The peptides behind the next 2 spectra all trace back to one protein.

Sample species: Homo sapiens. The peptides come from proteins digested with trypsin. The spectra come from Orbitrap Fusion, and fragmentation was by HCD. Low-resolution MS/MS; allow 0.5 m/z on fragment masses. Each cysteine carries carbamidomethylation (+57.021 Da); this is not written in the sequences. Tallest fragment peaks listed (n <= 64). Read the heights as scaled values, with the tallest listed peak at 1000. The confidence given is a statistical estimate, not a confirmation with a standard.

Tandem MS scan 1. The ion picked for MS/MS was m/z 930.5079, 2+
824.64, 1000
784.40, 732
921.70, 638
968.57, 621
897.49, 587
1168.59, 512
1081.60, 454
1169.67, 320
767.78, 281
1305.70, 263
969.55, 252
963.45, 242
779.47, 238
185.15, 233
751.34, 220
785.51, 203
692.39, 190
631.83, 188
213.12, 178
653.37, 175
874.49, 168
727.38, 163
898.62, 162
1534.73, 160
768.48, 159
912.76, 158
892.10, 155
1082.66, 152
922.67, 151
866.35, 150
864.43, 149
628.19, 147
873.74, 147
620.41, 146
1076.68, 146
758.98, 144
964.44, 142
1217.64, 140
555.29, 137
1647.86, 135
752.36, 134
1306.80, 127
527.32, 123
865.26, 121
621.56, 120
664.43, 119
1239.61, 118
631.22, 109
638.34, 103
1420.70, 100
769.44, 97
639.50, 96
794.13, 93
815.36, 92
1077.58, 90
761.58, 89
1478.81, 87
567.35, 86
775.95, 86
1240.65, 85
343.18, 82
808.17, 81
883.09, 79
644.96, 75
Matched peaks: 727.38 = y7; 784.40 = y8 +G; 897.49 = y9 +I; 968.57 = y10 +A; 1081.60 = y11 +L; 1168.59 = y12 +S; 1305.70 = y13 +H; 653.37 = y13 2+; 1420.70 = y14 +D; 1534.73 = y16 +GG; 1647.86 = y17 +L; 824.64 = y17 2+; 213.12 = b2 +LV; 555.29 = b6; 692.39 = b7 +H; 779.47 = b8 +S; 963.45 = b10 +LA; 1076.68 = b11 +I; 567.35 = b12 2+ +G; 808.17 = b17 2+; 758.98 = y16-H2O 2+; 874.49 = b9-H2O; 185.15 = a2; 664.43 = a7; 751.34 = a8; 527.32 = y5 or a6; 921.70 = p-H2O 2+; 785.51 = y8 iso1; 898.62 = y9 iso1; 964.44 = b10 iso1; 969.55 = y10 iso1; 1077.58 = b11 iso1; 1082.66 = y11 iso1; 1169.67 = y12 iso1; 1306.80 = y13 iso1
Sequence: LVLGGDHSLAIGSISGHAR [confident]

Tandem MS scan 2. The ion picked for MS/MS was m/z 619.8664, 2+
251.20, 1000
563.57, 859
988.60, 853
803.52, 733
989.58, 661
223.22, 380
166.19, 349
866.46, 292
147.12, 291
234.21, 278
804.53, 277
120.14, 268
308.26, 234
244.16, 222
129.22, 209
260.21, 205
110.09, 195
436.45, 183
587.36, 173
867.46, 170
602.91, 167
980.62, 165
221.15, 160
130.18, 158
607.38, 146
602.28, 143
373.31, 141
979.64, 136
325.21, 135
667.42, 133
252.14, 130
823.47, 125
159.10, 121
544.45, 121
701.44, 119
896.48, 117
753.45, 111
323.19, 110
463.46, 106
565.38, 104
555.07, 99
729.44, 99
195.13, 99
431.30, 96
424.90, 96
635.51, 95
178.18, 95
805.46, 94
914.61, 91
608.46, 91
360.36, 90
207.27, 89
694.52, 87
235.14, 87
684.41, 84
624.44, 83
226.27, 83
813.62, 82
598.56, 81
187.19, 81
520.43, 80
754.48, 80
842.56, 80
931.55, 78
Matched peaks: 147.12 = y1 +K; 260.21 = y2 +L; 373.31 = y3 +L; 520.43 = y4 +F; 607.38 = y5 +S; 803.52 = y7 +PV; 931.55 = y8 +Q; 988.60 = y9 +G; 563.57 = y10 2+ +H; 251.20 = b2 +LH; 308.26 = b3 +G; 866.46 = b8; 979.64 = b9 +L; 701.44 = b7-H2O; 223.22 = a2; 110.09 = imm(H); 120.14 = imm(F); 804.53 = y7 iso1; 867.46 = b8 iso1; 989.58 = y9 iso1
Sequence: LHGQPVSFLLK [confident]

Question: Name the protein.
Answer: Arginase-1 (ARG1, P05089).

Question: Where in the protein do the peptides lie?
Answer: LVLGGDHSLAIGSISGHAR (95-113), LHGQPVSFLLK (140-150).

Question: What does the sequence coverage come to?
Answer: 30 of 322 residues; coverage 9%.